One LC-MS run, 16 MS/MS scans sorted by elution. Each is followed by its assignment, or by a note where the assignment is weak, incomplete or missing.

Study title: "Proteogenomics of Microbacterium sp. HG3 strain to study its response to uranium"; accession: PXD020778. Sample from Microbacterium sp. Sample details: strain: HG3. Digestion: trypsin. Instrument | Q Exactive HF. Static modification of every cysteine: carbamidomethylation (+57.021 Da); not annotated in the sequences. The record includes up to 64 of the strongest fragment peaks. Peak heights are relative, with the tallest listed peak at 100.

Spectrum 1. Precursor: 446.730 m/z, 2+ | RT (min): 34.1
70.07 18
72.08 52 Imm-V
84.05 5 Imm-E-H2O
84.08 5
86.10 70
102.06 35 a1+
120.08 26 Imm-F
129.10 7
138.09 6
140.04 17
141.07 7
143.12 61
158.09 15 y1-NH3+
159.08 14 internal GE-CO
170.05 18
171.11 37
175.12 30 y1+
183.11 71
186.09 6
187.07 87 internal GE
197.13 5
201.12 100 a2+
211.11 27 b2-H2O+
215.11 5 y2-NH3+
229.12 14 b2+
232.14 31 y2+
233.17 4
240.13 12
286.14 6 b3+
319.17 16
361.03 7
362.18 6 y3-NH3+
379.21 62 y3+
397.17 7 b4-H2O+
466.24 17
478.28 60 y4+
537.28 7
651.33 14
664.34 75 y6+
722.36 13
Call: EVGEVFGR
Conf.: very strong, 99%
Modified residues: none; Molecular formula: C39H61N11O13; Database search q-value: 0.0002
Probably mixed in: GLANAFSGR/2 at m/z 446.73, with b2+ 171.11, y3+ 319.17, y4+ 466.24, y5+ 537.28, y6+ 651.33, y7+ 722.36

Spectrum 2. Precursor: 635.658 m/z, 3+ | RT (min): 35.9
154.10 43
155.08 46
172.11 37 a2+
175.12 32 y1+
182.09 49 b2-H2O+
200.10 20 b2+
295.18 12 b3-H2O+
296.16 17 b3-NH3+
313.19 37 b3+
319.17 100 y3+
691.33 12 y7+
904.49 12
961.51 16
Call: QALFIANRDGQGVTDGSR
Conf.: strong, 90%
Modified residues: none; Molecular formula: C79H129N27O28; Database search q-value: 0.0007

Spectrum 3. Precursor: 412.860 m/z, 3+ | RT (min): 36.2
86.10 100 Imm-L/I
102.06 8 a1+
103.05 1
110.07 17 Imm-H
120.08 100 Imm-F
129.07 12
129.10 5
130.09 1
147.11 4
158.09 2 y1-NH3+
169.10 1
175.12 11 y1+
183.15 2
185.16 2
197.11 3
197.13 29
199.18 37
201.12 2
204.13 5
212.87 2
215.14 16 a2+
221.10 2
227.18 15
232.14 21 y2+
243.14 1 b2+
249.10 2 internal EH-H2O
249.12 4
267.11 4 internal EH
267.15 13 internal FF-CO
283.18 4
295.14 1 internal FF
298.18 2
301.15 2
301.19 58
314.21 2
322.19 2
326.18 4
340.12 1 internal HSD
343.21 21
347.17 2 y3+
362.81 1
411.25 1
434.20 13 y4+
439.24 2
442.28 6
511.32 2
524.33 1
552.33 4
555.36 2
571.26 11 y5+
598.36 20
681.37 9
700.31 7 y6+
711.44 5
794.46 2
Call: EIFFEHSDGR
Conf.: very strong, 99%
Modified residues: none; Molecular formula: C55H77N15O18; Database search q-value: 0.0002

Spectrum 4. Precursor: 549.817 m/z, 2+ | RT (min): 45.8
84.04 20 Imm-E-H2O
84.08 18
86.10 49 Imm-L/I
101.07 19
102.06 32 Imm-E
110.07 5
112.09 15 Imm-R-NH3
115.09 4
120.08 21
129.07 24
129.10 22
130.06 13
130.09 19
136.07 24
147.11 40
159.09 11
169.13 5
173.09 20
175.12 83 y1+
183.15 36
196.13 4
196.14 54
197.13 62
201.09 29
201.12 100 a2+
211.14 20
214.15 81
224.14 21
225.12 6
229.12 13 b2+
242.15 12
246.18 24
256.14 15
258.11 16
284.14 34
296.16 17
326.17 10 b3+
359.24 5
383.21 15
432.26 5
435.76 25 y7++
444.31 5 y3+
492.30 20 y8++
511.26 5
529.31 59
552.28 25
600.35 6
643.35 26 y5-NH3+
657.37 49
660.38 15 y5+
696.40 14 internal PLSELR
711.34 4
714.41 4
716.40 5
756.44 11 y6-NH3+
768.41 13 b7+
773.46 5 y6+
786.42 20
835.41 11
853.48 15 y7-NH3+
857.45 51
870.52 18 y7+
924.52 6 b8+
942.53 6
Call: DLPLSELRR
Conf.: very strong, 99%
Modified residues: none; Molecular formula: C47H83N15O15; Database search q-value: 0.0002
Probably mixed in: QIAEGAPWVK/2 at m/z 549.80, with y1+ 147.11, b2+ 242.15, y2+ 246.18, y3+ 432.26, y4+ 529.31, y5+ 600.35, y6+ 657.37, y7+ 786.42, y8+ 857.45

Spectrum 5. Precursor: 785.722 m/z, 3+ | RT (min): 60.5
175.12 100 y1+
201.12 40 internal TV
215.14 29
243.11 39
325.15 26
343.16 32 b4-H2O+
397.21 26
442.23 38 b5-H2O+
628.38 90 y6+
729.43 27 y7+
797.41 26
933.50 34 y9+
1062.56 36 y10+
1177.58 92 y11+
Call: TGTTVLGPAENHDEGFTPGSVLR
Conf.: strong, 90%
Modified residues: none; Molecular formula: C101H159N29O36; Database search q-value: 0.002

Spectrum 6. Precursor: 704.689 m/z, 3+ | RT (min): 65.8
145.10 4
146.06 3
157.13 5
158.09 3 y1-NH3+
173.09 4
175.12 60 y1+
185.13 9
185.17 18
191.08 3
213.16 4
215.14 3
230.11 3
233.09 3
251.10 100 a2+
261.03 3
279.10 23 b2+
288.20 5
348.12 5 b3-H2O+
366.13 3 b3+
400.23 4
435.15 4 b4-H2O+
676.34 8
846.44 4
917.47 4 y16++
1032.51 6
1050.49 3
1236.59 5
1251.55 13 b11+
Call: DYSSLEIDRGDLFGNVRR
Conf.: weak, 60%
Probably mixed in: TAGFDAAVFEGPAR/2 at m/z 704.85, with b2+ 173.09, b3+ 230.11, y4+ 400.23, y6+ 676.34, y8+ 846.44, y10+ 1032.51, y12+ 1236.59

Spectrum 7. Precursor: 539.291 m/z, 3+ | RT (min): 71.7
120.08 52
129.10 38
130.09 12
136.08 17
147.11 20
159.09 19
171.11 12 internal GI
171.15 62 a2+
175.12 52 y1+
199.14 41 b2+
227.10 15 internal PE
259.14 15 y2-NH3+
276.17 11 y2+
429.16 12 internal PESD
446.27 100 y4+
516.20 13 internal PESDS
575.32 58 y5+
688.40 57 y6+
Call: VVTPESDSILEGITR
Conf.: strong, 90%
Modified residues: none; Molecular formula: C69H118N18O26; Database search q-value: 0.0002

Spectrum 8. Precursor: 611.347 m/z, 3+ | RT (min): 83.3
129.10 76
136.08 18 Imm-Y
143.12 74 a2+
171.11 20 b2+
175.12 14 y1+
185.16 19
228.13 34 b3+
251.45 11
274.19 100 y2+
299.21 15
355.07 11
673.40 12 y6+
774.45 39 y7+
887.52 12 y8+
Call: GLGVGEVGYLITGVKDVR
Conf.: strong, 90%
Modified residues: none; Molecular formula: C82H138N22O25; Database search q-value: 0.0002

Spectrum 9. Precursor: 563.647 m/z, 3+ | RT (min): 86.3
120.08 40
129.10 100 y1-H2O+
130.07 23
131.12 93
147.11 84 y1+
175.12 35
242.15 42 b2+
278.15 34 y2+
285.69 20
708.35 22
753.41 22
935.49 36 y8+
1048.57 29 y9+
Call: IQASQLLDKVVSEMK
Conf.: strong, 90%
Modified residues: none; Molecular formula: C73H129N19O24S; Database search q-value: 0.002

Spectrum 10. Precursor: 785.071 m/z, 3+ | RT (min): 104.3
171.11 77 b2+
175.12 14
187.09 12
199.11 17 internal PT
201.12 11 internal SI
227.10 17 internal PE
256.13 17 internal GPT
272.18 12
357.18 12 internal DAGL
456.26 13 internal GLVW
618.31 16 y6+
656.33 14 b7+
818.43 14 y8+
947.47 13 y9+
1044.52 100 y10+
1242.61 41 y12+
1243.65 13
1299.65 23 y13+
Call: AVEDAGLVWIGPTPESIDALGDK
Conf.: strong, 90%
Modified residues: none; Molecular formula: C105H165N25O36; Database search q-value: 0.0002

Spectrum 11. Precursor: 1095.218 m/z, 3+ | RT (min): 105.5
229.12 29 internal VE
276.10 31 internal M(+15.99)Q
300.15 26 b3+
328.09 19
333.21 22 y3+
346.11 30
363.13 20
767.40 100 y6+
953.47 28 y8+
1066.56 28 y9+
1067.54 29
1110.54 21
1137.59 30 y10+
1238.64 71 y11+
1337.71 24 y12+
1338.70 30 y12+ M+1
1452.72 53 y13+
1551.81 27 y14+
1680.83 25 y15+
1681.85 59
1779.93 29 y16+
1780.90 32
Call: AVESM(+15.99)QQTAQLTTVVEVDVTALADYRDSVK
Conf.: strong, 90%
Modified residues: oxidation on M5; Molecular formula: C139H231N37O52S; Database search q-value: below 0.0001

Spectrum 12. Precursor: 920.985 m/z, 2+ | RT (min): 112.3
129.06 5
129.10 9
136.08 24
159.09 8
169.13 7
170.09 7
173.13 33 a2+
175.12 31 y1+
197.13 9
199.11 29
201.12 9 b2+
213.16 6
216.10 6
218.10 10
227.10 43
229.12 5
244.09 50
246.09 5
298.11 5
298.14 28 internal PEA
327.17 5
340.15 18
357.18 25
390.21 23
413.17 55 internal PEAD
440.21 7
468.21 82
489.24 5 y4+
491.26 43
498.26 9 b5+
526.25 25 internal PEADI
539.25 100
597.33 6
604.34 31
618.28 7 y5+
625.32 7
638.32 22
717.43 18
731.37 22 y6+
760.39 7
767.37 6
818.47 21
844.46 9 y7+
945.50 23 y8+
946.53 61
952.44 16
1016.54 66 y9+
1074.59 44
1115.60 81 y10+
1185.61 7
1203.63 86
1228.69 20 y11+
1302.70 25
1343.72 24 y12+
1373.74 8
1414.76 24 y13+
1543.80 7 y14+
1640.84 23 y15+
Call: TVPEADIVATLIEEANR
Conf.: very strong, 99%
Modified residues: none; Molecular formula: C79H133N21O29; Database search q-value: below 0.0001

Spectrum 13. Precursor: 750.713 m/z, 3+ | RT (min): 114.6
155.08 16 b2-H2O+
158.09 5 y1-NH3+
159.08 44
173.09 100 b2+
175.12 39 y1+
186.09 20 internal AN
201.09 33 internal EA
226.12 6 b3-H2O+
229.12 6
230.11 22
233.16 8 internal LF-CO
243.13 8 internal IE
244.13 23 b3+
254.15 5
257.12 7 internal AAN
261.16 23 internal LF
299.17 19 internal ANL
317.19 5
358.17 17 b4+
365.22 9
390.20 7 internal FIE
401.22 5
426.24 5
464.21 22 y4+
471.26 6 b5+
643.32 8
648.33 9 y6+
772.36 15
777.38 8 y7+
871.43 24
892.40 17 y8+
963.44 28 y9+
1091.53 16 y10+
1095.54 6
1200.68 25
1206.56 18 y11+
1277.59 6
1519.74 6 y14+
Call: TAANLFIELADKADEALSSDR
Conf.: very strong, 99%
Modified residues: none; Molecular formula: C96H156N26O36; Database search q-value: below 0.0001

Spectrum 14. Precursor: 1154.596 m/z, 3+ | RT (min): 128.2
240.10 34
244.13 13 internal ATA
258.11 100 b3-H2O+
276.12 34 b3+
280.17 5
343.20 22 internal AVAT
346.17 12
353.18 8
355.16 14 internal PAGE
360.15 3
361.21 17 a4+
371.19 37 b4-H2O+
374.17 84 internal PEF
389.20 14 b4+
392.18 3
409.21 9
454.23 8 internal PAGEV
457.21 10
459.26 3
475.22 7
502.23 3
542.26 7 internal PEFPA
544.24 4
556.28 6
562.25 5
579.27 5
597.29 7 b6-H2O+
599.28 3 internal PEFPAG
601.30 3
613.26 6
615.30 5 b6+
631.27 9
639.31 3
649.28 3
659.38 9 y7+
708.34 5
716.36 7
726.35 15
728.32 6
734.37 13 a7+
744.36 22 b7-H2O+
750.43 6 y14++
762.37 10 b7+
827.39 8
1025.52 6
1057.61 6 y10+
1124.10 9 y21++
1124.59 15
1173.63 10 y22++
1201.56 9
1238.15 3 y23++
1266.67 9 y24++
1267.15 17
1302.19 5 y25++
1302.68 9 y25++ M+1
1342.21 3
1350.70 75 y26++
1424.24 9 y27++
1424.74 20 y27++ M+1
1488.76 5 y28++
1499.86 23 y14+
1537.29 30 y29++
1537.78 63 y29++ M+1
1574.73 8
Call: TSSLPEFPAGEVSTTETIDLVTERLEAAVATAR
Conf.: strong, 90%
Modified residues: none; Molecular formula: C149H245N39O55; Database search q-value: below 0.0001

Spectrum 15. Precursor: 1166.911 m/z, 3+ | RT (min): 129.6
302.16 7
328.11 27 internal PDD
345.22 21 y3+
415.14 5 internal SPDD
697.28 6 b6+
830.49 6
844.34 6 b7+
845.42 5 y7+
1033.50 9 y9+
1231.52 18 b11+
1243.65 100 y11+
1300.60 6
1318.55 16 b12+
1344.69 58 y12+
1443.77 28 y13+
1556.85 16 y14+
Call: DTHDLDFTTNASPDDILAIVTPISTAQWDIGR
Conf.: strong, 90%
Modified residues: none; Molecular formula: C153H236N40O54; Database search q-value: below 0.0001

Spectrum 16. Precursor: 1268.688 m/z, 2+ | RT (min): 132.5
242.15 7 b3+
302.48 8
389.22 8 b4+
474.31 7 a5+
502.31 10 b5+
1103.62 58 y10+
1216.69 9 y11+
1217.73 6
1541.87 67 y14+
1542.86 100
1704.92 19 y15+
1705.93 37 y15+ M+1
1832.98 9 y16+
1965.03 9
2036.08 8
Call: AGLFLAMQYPVEIPGVTVTNFLR
Conf.: strong, 90%
Modified residues: none; Molecular formula: C119H186N28O31S; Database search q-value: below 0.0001